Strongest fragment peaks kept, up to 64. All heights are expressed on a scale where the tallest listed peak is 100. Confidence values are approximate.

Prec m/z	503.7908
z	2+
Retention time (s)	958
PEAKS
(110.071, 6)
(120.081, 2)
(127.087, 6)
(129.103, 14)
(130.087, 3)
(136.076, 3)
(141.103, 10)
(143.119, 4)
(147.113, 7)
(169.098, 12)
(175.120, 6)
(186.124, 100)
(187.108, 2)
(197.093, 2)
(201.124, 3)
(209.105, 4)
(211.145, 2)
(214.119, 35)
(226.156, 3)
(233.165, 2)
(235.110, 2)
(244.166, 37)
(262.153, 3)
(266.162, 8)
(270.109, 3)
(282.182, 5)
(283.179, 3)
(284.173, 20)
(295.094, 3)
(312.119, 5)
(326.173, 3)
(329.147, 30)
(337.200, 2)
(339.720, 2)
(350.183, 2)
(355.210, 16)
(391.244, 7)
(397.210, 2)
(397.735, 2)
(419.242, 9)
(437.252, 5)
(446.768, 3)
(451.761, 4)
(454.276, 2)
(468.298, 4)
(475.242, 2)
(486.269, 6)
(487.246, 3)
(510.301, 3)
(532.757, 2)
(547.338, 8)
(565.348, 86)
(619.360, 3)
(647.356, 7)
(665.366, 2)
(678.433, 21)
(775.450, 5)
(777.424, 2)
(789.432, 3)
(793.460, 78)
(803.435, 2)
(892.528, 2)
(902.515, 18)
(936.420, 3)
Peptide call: NVDIPIAHK
ID confidence: secure, 99%
Modifications: none
Precursor error: +6.3 ppm
Intensity explained: 72%
Cleavages seen: 8 of 8
Protein: DUF2193 domain-containing protein (MMP0961, Q6LYM9)
Position in protein: 160-168
Taxon: Methanococcus maripaludis
Residues whose order the peaks leave open: none
Explained peaks: 110.071 is immonium H, 129.103 is y1-H2O, 130.087 is y1-NH3, 147.113 is y1, 186.124 is a2, 197.093 is b2-NH3, 209.105 is internal AH, 211.145 is internal IP, 214.119 is b2, 266.162 is y2-H2O, 282.182 is internal PIA, 283.179 is y5++, 284.173 is y2, 312.119 is b3-NH3, 326.173 is internal DIP, 329.147 is b3, 337.200 is y3-H2O, 339.720 is y6++, 355.210 is y3, 419.242 is internal PIAH, 446.768 is y8++, 468.298 is y4, 565.348 is y5, 678.433 is y6, 775.450 is y7-H2O, 793.460 is y7, 892.528 is y8

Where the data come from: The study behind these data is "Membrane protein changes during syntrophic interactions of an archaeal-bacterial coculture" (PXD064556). The study's record names Nitratidesulfovibrio vulgaris str. Hildenborough and Methanococcus maripaludis S2. The proteins underwent trypsin digestion. Setup: Orbitrap Exploris 480, HCD.